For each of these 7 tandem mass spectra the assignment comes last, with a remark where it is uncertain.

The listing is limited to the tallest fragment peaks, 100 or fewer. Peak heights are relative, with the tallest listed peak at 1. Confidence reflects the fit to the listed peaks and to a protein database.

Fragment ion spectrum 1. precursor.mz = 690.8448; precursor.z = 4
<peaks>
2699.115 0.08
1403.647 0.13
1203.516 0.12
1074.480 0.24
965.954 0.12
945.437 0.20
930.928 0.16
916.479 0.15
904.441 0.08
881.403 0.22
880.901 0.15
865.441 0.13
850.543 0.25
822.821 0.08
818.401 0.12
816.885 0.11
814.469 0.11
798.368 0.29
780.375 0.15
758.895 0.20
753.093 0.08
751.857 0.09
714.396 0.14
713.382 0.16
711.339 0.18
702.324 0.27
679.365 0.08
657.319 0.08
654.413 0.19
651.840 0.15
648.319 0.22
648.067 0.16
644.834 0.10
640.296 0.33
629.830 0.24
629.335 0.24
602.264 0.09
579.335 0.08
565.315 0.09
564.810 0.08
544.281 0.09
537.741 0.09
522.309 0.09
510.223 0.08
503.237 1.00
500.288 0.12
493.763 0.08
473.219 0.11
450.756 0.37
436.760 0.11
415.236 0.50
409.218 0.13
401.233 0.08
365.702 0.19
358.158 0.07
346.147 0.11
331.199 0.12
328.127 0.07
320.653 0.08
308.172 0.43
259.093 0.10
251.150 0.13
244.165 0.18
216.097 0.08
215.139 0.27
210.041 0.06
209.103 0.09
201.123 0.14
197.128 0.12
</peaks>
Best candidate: VAHLTGIHAVEEVSLEEFSAHPC(cam)AR picked at isotope +1
Confidence: near certain
Fragment ions:
  197.128 int(LT-18)
  201.123 int(SL)
  209.103 int(AH)
  215.139 int(LT)
  251.150 int(HL)
  259.093 int(EE)
  308.172 b3
  320.653 y5^2
  358.158 int(VEE)
  409.218 int(HLTG)
  415.236 b8^2
  450.756 b9^2
  473.219 y8^2
  500.288 b10^2
  503.237 y4
  522.309 b5
  537.741 y9^2
  564.810 b11^2
  565.315 b11^2 isotope
  579.335 b6
  602.264 y10^2
  629.335 b12^2
  629.830 b12^2 isotope
  640.296 y5
  648.067 y23^4
  648.319 y23^4 isotope
  702.324 y12^2
  711.339 y6
  713.382 b14-18^2
  751.857 y13^2
  780.375 y21^3
  798.368 y7
  880.901 y15^2
  881.403 y15^2 isotope
  945.437 y8
  965.954 y17^2
  1074.480 y9
  1203.516 y10
  1403.647 y12

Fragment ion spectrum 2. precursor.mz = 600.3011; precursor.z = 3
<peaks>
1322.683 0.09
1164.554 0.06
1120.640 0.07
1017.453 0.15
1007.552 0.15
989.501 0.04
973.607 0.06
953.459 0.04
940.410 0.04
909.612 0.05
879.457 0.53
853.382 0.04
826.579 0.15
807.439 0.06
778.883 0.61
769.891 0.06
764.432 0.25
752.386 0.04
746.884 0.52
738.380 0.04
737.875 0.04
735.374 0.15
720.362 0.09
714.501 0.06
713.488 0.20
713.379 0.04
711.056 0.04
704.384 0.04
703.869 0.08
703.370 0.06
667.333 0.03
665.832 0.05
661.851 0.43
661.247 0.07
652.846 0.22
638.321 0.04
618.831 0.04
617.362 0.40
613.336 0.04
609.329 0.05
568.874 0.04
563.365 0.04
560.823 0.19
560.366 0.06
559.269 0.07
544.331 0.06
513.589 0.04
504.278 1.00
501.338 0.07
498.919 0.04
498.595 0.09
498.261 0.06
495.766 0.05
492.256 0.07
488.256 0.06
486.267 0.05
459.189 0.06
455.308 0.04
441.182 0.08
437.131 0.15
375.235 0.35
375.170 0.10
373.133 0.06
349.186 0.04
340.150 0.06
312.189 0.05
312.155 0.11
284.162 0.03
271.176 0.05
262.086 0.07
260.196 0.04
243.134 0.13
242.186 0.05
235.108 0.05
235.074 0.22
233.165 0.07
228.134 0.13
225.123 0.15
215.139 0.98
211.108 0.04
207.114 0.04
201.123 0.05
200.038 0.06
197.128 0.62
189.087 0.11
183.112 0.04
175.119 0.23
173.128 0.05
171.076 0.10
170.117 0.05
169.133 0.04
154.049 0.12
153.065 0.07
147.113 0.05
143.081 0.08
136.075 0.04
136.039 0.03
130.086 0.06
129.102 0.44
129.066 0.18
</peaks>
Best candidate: EISM(ox)SDLKDFLESIR
Confidence: near certain
Fragment ions:
  173.128 int(IS-28)
  175.119 y1
  183.112 int(IS-18)
  201.123 int(IS)
  215.139 a2
  225.123 b2-18
  235.074 int(SM(ox))
  242.186 int(LK)
  243.134 b2
  271.176 y2-17
  312.155 b3-18
  375.235 y3
  437.131 int(SM(ox)SD)
  459.189 b4-18
  486.267 y4-18
  495.766 y8-17^2
  504.278 y4
  560.823 y9^2
  609.329 y10-18^2
  617.362 y5
  652.846 y11-18^2
  661.247 b6-18
  661.851 y11^2
  703.370 y12-64^2
  703.869 y12-64^2 isotope
  735.374 y12^2
  746.884 y13-64^2
  764.432 y6
  778.883 y13^2
  879.457 y7
  1007.552 y8
  1017.453 b9-18
  1120.640 y9
  1322.683 y11

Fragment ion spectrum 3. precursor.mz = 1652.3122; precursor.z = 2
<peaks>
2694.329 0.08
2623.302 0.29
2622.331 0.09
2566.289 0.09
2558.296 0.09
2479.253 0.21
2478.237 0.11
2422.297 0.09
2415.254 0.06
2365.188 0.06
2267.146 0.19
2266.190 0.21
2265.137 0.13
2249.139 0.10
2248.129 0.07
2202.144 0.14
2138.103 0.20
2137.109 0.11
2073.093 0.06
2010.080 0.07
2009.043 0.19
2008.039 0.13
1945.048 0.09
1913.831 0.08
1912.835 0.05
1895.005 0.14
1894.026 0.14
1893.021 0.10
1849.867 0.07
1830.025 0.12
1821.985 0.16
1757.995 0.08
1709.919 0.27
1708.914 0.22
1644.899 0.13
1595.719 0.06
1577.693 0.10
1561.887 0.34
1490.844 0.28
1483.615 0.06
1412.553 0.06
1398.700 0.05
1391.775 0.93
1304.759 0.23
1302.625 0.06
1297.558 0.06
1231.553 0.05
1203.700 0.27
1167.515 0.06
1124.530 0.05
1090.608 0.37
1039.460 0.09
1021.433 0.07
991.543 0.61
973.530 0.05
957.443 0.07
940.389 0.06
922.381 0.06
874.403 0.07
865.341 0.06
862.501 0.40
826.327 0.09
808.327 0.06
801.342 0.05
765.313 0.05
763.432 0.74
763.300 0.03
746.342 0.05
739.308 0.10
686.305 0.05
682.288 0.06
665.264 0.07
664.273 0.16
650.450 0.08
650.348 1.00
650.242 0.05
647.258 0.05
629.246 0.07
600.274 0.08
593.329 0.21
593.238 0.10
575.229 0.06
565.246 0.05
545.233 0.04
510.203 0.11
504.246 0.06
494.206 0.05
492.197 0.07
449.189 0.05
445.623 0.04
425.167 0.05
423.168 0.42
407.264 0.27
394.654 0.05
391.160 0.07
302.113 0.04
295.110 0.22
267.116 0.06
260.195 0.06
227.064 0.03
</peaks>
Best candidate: M(ox)FQSTAGSGGVQEDALM(ox)AVSTLVEVLGGEFLK
Confidence: near certain
Fragment ions:
  260.195 y2
  267.116 a2
  295.110 b2
  391.160 int(GGEF)
  407.264 y3
  423.168 b3
  492.197 b4-18
  510.203 b4
  593.238 b5-18
  593.329 y5
  650.348 y6
  664.273 b6-18
  665.264 b6-17
  682.288 b6
  739.308 b7
  763.432 y7
  808.327 b8-18
  826.327 b8
  862.501 y8
  865.341 b9-18
  922.381 b10-18
  940.389 b10
  973.530 y9-18
  991.543 y9
  1021.433 b11-18
  1039.460 b11
  1090.608 y10
  1167.515 b12
  1203.700 y11
  1304.759 y12
  1391.775 y13
  1490.844 y14
  1561.887 y15
  1577.693 b16-18
  1595.719 b16
  1644.899 y16-64
  1708.914 y16
  1709.919 y16 isotope
  1757.995 y17-64
  1821.985 y17
  1893.021 y18
  1894.026 y18 isotope
  1895.005 y18 2nd isotope
  1912.835 b19
  1913.831 b19 isotope
  2008.039 y19
  2009.043 y19 isotope
  2073.093 y20-64
  2137.109 y20
  2138.103 y20 isotope
  2248.129 y21-17
  2249.139 y21-17 isotope
  2265.137 y21
  2478.237 y24
  2479.253 y24 isotope
  2558.296 y26-64
  2622.331 y26

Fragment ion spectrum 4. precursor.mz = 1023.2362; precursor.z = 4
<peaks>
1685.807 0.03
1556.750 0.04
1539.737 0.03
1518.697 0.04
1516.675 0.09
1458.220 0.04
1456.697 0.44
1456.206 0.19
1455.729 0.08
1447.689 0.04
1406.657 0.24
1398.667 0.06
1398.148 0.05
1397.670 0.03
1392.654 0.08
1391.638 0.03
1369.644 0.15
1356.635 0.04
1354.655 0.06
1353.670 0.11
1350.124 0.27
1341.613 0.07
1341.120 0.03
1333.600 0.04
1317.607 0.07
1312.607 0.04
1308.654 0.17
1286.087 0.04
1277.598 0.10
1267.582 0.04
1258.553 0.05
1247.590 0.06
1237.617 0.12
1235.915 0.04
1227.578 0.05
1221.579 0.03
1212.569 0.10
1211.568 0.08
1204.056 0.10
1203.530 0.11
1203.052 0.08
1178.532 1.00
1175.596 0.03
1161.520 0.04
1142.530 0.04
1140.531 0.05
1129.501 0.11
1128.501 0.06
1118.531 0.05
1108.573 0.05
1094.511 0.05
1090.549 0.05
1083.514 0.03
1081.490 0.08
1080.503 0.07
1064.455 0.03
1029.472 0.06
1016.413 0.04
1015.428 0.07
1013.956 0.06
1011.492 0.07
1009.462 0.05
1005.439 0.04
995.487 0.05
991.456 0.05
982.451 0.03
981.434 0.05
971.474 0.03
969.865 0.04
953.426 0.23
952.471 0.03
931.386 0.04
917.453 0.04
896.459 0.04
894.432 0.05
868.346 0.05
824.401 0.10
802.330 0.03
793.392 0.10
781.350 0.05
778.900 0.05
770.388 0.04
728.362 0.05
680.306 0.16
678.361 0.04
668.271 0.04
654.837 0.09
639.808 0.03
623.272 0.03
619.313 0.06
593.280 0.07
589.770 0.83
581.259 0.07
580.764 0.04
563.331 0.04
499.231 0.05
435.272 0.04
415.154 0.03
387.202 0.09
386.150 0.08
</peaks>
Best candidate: SWLLEQHTLEAFTQFAEGTNHEEIVPQC(cam)LSSEETK picked at isotope +1
Confidence: near certain
Fragment ions:
  386.150 int(PQC(cam))
  387.202 b3
  499.231 int(PQC(cam)L)
  580.764 y10-18^2
  581.259 y10-17^2
  589.770 y10^2
  593.280 y5
  619.313 b10^2
  654.837 b11^2
  680.306 y6
  728.362 b12^2
  770.388 b13-17^2
  778.900 b13^2
  793.392 y7
  894.432 b7
  953.426 y8
  995.487 b8
  1029.472 y18^2
  1064.455 y9-17
  1081.490 y9
  1090.549 b9-18
  1108.573 b9
  1129.501 y20^2
  1161.520 y10-17
  1178.532 y10
  1203.052 y21^2
  1212.569 b21-17^2
  1237.617 b10
  1258.553 y22-17^2
  1277.598 y11
  1308.654 b11
  1317.607 y23^2
  1341.120 b23-18^2
  1341.613 b23-17^2
  1350.124 b23^2
  1397.670 b24-18^2
  1398.148 b24-17^2
  1398.667 b24-17^2 isotope
  1406.657 b24^2
  1447.689 b25-17^2
  1455.729 b12
  1456.206 b25^2
  1456.697 b25^2 isotope
  1539.737 b13-17
  1556.750 b13

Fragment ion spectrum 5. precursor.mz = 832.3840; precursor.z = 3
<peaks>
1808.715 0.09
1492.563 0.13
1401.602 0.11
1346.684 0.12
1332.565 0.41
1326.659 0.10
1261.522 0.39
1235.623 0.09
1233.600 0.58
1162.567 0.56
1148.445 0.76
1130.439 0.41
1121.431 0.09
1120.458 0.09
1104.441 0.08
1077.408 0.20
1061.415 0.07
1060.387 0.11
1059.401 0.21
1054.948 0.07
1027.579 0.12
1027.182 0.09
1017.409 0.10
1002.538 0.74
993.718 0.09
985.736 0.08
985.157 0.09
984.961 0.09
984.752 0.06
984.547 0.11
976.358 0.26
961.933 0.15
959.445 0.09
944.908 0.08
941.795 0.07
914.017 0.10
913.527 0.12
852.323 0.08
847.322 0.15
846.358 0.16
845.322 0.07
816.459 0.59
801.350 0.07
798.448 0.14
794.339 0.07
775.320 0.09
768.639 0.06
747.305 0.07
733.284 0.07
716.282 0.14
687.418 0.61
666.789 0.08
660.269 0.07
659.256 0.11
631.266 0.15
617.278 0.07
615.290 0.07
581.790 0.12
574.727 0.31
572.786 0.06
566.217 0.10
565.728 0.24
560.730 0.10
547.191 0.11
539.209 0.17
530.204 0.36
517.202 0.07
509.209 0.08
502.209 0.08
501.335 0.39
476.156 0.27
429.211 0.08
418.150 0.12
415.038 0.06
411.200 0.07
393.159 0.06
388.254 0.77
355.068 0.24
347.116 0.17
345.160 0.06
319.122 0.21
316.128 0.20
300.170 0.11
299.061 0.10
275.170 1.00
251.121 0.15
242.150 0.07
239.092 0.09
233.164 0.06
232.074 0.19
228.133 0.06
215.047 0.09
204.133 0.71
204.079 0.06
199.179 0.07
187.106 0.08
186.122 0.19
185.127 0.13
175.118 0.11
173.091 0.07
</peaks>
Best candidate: MFNEHGMETALAC(cam)WEWLLAGK picked at isotope +1
Confidence: near certain
Fragment ions:
  173.091 int(TA)
  185.127 int(AL)
  186.122 y2-18
  187.106 y2-17
  204.079 int(AC(cam)-28)
  204.133 y2
  232.074 int(AC(cam))
  242.150 int(LAG)
  251.121 a2
  275.170 y3
  300.170 int(WL)
  316.128 int(WE)
  319.122 int(C(cam)W-28)
  345.160 int(LAC(cam))
  347.116 int(C(cam)W)
  388.254 y4
  393.159 b3
  411.200 int(EWL-18)
  418.150 int(AC(cam)W)
  429.211 int(EWL)
  476.156 int(C(cam)WE)
  501.335 y5
  502.209 int(WEW)
  530.204 b9-18^2
  539.209 b9^2
  547.191 int(AC(cam)WE)
  565.728 b10-18^2
  566.217 b10-17^2
  572.786 y9-18^2
  574.727 b10^2
  581.790 y9^2
  615.290 int(WEWL)
  631.266 b11^2
  659.256 b5
  660.269 b5 isotope
  666.789 b12^2
  687.418 y6
  716.282 b6
  798.448 y7-18
  816.459 y7
  847.322 b7
  976.358 b8
  1002.538 y8
  1059.401 b9-18
  1060.387 b9-17
  1077.408 b9
  1120.458 a10
  1130.439 b10-18
  1148.445 b10
  1162.567 y9
  1233.600 y10
  1261.522 b11
  1332.565 b12
  1346.684 y11

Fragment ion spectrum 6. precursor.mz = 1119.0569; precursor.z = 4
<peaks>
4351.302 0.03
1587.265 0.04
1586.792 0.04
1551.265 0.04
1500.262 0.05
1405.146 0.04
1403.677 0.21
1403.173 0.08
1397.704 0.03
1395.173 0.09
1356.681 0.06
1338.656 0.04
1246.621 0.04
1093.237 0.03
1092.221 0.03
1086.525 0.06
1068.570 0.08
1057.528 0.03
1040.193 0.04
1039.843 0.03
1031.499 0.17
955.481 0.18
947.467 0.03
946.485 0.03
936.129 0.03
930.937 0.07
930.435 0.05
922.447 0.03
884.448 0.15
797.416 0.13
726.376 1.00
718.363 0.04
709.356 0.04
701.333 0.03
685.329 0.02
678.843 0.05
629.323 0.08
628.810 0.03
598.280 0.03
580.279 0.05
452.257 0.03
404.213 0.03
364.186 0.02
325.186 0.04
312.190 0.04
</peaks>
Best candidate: no confident match

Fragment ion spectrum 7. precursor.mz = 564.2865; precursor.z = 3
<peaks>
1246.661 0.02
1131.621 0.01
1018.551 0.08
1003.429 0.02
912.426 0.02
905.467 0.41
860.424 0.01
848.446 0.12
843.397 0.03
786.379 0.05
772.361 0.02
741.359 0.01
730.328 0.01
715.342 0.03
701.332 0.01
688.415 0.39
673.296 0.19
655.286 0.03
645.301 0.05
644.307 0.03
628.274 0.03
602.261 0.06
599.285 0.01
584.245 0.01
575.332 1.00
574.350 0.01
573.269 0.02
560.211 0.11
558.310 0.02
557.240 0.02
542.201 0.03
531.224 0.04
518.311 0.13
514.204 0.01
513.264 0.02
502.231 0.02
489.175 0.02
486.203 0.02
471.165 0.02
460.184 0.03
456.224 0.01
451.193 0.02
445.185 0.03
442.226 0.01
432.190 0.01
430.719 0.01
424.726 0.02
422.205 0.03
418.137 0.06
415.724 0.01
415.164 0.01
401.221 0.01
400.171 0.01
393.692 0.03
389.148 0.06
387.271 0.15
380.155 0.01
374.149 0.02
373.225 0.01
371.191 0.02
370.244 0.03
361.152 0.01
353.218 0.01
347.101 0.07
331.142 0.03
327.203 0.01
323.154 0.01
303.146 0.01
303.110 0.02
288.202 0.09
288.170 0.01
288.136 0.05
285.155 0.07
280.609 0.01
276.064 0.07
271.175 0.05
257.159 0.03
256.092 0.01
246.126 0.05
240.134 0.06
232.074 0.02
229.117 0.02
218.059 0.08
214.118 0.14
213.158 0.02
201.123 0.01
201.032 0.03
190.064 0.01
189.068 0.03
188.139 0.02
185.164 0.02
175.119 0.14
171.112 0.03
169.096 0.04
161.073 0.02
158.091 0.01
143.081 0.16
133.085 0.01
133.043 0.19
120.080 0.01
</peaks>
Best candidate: AAAAC(cam)DLLGC(cam)LGMVIR
Confidence: near certain
Fragment ions:
  133.043 imm(C(cam))
  143.081 b2
  158.091 y1-17
  161.073 int(GM-28)
  171.112 int(LG)
  175.119 y1
  185.164 int(VI-28)
  189.068 int(GM)
  190.064 int(GC(cam)-28)
  201.123 int(DL-28)
  213.158 int(VI)
  214.118 b3
  218.059 int(GC(cam))
  229.117 int(DL)
  232.074 int(AC(cam))
  257.159 a4
  271.175 y2-17
  276.064 int(C(cam)D)
  285.155 b4
  288.136 int(GMV)
  288.170 y5^2
  288.202 y2
  303.110 int(AAC(cam))
  331.142 int(LGC(cam))
  347.101 int(AC(cam)D)
  370.244 y3-17
  374.149 int(AAAC(cam))
  387.271 y3
  389.148 int(C(cam)DL)
  401.221 int(LGMV)
  418.137 int(AAC(cam)D)
  424.726 y7^2
  445.185 b5
  460.184 int(AC(cam)DL)
  502.231 int(C(cam)DLL)
  518.311 y4
  542.201 b6-18
  558.310 y5-17
  560.211 b6
  575.332 y5
  645.301 a7
  655.286 b7-18
  673.296 b7
  688.415 y6
  786.379 b8
  843.397 b9
  848.446 y7
  905.467 y8
  1003.429 b10
  1018.551 y9
  1246.661 y11

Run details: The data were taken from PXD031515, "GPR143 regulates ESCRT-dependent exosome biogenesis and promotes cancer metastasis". This sample is of Homo sapiens origin. Instrument for these spectra: Q Exactive.